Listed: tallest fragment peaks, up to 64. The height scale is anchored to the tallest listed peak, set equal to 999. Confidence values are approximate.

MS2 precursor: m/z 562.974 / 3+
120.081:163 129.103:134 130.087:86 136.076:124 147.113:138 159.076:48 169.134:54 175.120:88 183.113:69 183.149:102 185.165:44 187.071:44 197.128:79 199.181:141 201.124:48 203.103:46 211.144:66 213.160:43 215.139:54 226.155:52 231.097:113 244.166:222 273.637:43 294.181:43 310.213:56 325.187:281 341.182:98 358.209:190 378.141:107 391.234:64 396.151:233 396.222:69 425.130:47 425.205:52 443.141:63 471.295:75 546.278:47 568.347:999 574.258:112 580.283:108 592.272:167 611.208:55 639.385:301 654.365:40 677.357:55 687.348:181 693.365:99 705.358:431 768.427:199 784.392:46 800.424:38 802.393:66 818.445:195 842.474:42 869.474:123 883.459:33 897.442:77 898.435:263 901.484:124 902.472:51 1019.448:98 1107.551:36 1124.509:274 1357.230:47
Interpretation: EEHPVLLTEAPINPK
Posterior probability: 0.99
Formula: C76H123N19O24 | Monoisotopic mass: 1685.8988 Da | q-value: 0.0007 | Protein match: Actin (SMACR_04416, A0A8S8ZT67) | Organism: Sordaria macrospora | Neutral mass: 1685.900 Da | Stretches of unproven order: E1-H3, P4-V5
Annotated peaks: {"147.113": "y1", "244.166": "y2", "358.209": "y3", "471.295": "y4", "568.347": "y5", "639.385": "y6", "768.427": "y7", "869.474": "y8", "396.151": "b3", "592.272": "b5", "705.358": "b6", "818.445": "b7", "129.103": "y1-18", "130.087": "y1-17", "226.155": "y2-18", "341.182": "y3-17", "378.141": "b3-18", "574.258": "b5-18", "687.348": "b6-18", "800.424": "b7-18", "901.484": "b8-18", "231.097": "a2", "169.134": "int PV-28", "183.149": "int PI-28", "185.165": "int VL-28", "197.128": "int PV", "211.144": "int PI", "213.160": "int VL", "215.139": "int LT", "310.213": "int PVL", "325.187": "int PIN", "396.222": "int APIN"}

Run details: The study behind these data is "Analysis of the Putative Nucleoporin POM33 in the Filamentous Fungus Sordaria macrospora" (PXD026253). The biological source of the sample is Sordaria macrospora. Conditions of this sample: material: mycelium; medium: biomalt maize medium (BMM), liquid; time: 3 days growth; extract: anti-TagRFP-T pulldown, in-gel tryptic digest. Peptides were produced with trypsin as the protease. Measured on Q Exactive HF. Processing: isotope clusters collapsed and converted to charge 1; other peaks left as measured.